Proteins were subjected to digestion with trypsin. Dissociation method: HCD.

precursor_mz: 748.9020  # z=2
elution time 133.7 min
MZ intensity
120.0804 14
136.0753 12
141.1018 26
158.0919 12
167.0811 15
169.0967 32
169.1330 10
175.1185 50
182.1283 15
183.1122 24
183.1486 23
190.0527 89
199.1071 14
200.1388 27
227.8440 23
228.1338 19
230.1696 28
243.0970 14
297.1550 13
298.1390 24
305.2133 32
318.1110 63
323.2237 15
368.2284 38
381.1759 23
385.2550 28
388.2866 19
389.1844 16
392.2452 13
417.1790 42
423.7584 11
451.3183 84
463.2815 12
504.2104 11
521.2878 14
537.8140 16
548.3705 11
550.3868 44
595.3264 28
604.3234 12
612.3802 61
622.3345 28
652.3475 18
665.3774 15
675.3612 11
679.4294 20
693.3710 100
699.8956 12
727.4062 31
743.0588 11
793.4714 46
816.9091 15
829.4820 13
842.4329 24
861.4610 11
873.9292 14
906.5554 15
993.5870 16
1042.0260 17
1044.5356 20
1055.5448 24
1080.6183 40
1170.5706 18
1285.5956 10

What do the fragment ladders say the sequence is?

The precursor m/z of 748.9020 at charge 2+ translates to a neutral mass of 1495.789 Da.

The y-ion series, read from the C-terminus, with a start of 19.018 (water plus a proton):
y1 451.3183: +432.3005 = K(+304.21)
y2 550.3868: +99.0685 = V
y3 679.4294: +129.0426 = E
y4 793.4714: +114.0420 = N
y5 906.5554: +113.0840 = L/I
y6 993.5870: +87.0316 = S
y7 1080.6183: +87.0313 = S
Step from the final y ion to the whole peptide (MH+): 416.18 = an unread stretch

b ions in order from the N-terminus, measured from a proton (1.007):
b1 190.0527: +189.0454 = M(+15.99) with the terminal +42.01
b2 318.1110: +128.0583 = Q
b3 417.1790: +99.0680 = V
b4 504.2104: +87.0314 = S

Spectrum assigned to [+42.0106]-M[+15.9949]QVSSLNEVK[+304.2071] (calc. 1495.788 Da). These steps cannot tell L from I.

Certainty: 99%
Fragment matches:
b1 190.0527
whole tag 305.2133
b2 318.1110
a3 389.1844
b3 417.1790
y1 451.3183
b4 504.2104
y2 550.3868
y3 679.4294
y4 793.4714
y5 906.5554
y6 993.5870
y7 1080.6183